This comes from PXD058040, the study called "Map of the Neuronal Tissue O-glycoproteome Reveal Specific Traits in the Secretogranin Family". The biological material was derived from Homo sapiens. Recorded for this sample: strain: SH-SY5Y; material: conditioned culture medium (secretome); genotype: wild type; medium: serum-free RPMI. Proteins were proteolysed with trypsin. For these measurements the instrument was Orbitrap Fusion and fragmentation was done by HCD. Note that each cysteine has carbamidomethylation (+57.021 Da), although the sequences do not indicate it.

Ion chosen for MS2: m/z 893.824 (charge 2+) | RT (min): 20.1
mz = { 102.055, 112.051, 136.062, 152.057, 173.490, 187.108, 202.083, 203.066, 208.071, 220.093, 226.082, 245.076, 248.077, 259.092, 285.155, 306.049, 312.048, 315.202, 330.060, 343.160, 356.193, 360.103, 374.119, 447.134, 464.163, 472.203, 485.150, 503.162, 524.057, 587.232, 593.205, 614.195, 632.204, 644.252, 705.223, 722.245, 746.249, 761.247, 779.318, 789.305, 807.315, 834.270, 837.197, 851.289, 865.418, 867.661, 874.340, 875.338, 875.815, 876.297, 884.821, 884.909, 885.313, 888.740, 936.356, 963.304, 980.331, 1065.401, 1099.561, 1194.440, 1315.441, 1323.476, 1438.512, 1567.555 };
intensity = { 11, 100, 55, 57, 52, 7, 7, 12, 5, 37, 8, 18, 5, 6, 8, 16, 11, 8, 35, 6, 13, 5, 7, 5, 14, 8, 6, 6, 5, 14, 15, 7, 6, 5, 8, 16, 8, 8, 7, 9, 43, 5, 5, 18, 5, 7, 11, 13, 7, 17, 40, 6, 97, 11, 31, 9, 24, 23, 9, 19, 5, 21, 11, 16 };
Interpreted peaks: y2+ +NS (220.093), y4+ +DE (464.163), y5+ +E (593.205), y6+ +E (722.245), y7+ +E (851.289), y8+ +E (980.331), y11+ +DGY (1315.441), b4+ (343.160), b5+ +E (472.203), b6+ +D (587.232), b7+ +G (644.252), b8+ +Y (807.315), b9+ +E (936.356), b10+ +E (1065.401), b11+ +E (1194.440), b12+ +E (1323.476), b13+ +D (1438.512), b14+ +E (1567.555), y2-H2O+ (202.083), y2-NH3+ (203.066), y4-NH3+ (447.134), y6-NH3+ (705.223), y7-NH3+ (834.270), y8-NH3+ (963.304), b8-H2O+ (789.305), a8+ (779.318), precursor-H2O++ (884.821), precursor-NH3++ (885.313), internal-DE (245.076), internal-EE (259.092), internal-DED (360.103), internal-EED (374.119), internal-EEED (503.162), imm E (102.055)
Peptide: LGGDEDGYEEEEDENS
How sure: very strong, 99%
PTMs: none | Monoisotopic mass: 1785.6337 Da | Intensity explained: 53% | Taxon: Homo sapiens